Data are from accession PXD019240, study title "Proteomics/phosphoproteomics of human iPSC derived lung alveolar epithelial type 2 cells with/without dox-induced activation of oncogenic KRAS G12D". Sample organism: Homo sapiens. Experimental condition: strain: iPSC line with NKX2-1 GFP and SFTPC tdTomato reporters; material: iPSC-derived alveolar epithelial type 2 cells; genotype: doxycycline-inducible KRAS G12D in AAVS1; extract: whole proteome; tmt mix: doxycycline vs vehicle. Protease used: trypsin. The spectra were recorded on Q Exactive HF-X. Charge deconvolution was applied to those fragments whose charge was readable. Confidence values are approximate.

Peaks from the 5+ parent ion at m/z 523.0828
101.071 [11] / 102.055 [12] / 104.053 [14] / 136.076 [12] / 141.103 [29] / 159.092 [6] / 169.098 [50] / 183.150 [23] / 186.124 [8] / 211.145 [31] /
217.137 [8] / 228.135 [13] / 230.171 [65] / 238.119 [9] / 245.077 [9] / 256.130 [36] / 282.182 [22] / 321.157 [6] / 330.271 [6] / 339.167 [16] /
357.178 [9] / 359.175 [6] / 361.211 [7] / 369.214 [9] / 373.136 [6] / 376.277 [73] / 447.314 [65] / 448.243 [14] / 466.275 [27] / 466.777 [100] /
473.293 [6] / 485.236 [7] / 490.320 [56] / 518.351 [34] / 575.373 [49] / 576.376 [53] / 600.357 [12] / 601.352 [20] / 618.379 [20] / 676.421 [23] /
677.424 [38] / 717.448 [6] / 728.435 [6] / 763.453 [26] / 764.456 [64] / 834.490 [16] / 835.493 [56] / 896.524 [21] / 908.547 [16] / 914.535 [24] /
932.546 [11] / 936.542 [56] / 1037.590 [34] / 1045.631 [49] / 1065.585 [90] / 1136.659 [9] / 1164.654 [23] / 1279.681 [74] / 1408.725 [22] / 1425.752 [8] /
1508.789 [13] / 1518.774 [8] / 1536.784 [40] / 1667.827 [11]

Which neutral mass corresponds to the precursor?
2610.378 Da = 5 × (m/z − 1.00728).

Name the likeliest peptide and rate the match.
(+229.16)-MSMK(+229.16)EVDEQMLNVQNK(+229.16)
Conf.: near certain

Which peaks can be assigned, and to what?
376.277	y(1)
490.320	y(2)
618.379	y(3)
717.448	y(4)
361.211	b(1)
448.243	b(2)
936.542	b(4)
1065.585	b(5)
1164.654	b(6)
1279.681	b(7)
1408.725	b(8)
1536.784	b(9)
1667.827	b(10)
473.293	y(2)-NH3
601.352	y(3)-NH3
1518.774	b(9)-H2O
908.547	a(4)
1037.590	a(5)
1136.659	a(6)
1508.789	a(9)
359.175	int. MLN
373.136	int. DEQ
101.071	imm. Q
102.055	imm. E
104.053	imm. M
230.171	cleaved tag

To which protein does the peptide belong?
Tubulin beta-4B chain (TUBB4B, P68371), residues 321 to 336 (shared; other genes: 3).

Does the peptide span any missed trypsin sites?
Missed cleavages: 1; C-terminal to K4.

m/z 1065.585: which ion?
What appears at m/z 1065.585 is b(5), namely the first 5 residues (MSMKE), charge 1+.